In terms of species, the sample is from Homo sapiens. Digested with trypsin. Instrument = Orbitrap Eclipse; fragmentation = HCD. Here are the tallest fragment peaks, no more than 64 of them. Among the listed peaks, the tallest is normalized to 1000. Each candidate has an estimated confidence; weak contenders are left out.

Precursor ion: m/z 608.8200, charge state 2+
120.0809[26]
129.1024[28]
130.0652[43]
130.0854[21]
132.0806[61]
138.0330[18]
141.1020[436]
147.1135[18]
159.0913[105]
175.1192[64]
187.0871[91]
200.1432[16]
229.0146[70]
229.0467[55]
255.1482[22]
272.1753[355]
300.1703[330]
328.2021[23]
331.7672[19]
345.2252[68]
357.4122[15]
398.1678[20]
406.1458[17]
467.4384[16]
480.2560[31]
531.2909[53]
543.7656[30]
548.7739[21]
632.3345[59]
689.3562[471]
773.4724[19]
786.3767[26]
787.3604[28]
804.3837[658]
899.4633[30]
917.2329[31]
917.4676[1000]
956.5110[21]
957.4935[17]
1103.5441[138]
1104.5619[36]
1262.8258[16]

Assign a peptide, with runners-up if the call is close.
- IWIDGTGEGLR - 99%

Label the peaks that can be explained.
- 175.1192: y1
- 345.2252: y3
- 531.2909: y5
- 632.3345: y6
- 689.3562: y7
- 804.3837: y8
- 917.4676: y9
- 1103.5441: y10
- 300.1703: b2
- 786.3767: y8-H2O
- 787.3604: y8-NH3
- 899.4633: y9-H2O
- 543.7656: y10-NH3^2+
- 272.1753: a2
- 159.0913: Imm-W

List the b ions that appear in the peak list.
b2.

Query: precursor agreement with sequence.
That is an error of +0.5 ppm, since the calculated m/z is 608.8197.

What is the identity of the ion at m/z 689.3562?
m/z 689.3562 corresponds to y7, i.e. the last 7 residues (GTGEGLR), charge 1+.